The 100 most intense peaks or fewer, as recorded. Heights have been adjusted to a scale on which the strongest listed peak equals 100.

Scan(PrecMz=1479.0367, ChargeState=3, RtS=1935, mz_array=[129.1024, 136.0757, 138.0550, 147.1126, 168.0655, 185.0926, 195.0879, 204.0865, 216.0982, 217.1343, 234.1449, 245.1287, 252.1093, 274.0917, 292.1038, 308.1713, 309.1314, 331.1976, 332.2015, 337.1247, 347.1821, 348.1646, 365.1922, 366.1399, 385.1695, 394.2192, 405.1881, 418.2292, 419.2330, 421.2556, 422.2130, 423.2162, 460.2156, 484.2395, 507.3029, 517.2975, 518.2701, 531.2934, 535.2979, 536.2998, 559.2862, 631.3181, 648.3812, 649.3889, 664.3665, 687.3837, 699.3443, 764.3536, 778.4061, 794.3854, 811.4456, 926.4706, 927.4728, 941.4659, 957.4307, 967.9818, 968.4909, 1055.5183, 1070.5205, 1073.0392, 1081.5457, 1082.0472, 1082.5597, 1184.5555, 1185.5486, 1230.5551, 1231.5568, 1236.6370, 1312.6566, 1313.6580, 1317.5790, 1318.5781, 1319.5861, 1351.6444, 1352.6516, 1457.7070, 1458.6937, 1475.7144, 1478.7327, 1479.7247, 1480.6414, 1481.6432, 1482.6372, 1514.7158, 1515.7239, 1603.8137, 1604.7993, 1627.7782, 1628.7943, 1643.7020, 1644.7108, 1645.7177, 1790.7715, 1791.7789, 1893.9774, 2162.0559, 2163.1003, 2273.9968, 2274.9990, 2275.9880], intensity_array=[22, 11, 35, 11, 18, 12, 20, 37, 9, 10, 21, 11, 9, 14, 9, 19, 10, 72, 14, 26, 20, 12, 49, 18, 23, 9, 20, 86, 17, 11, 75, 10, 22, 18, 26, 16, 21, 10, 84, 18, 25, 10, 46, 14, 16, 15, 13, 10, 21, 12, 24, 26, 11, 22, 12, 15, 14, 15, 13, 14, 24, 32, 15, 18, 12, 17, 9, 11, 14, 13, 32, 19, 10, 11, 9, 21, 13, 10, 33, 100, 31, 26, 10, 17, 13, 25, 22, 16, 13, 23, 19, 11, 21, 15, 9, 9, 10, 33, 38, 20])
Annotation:
147.11,y1
234.14,y2
331.20,y3
418.23,y4
517.30,y5
664.37,y6
778.41,y7
941.47,y8
1070.52,y9
1230.56,y10
1317.58,y11
1480.64,y12
1643.70,y13
1790.77,y14
2274.00,y19
365.19,b3
422.21,b4
535.30,b5
648.38,b6
811.45,b7
926.47,b8
1055.52,b9
1184.56,b10
1312.66,b11
1475.71,b12
1603.81,b13
967.98,b16++
1081.55,b18++
129.10,y1-H2O
347.18,b3-H2O
348.16,b3-NH3
405.19,b4-NH3
518.27,b5-NH3
1457.71,b12-H2O
1073.04,b18-NH3++
394.22,a4
507.30,a5
185.09,internal-SP
195.09,internal-HG
216.10,internal-SQ
217.13,internal-PF-CO
245.13,internal-PF
252.11,internal-NH
308.17,internal-HGI
309.13,internal-NHG
385.17,internal-PTGE
421.26,internal-HGIL
460.22,internal-PFSQ
484.24,internal-PTGEV
559.29,internal-PFSQV
136.08,imm(Y)
332.20,y3 iso1
419.23,y4 iso1
423.22,b4 iso1
536.30,b5 iso1
649.39,b6 iso1
927.47,b8 iso1
968.49,b16++ iso1
1082.05,b18++ iso1
1185.55,b10 iso1
1231.56,y10 iso1
1313.66,b11 iso1
1318.58,y11 iso1
1319.59,y11 iso2
1481.64,y12 iso1
1482.64,y12 iso2
1644.71,y13 iso1
1645.72,y13 iso2
1791.78,y14 iso1
2275.00,y19 iso1
2275.99,y19 iso2
Peptide matches:
* INHGILYDEEKYKPFSQVPTGEVFYYSC(cam)EYNFVSPSK	99%
Molecular formula: C206H292N46O62S
Calculated monoisotopic mass: 4434.0831 Da
Mass error: +1.2 ppm
Intensity explained: 74%
Cleavages seen: 27 of 36
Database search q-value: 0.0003
Neutral mass: 4434.088 Da
Stretches of unproven order: I1-H3, P14-S16, Q17-V18, P19-V23

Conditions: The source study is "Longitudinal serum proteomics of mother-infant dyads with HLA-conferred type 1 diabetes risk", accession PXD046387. The biological source of the sample is Homo sapiens. Serum proteomes were profiled longitudinally in mother-infant dyads with HLA-conferred type 1 diabetes susceptibility, where infants were weaned to extensively hydrolyzed or regular infant formula. Maternal samples were taken in pregnancy, at delivery and postpartum, and infant samples from cord blood onward, to study feeding effects, dyad correlations and perinatal and age-related changes. Experimental condition: material: serum; clinical group: HLA-conferred type 1 diabetes risk. Digest: trypsin. Fragmentation: HCD; instrument: Q Exactive HF.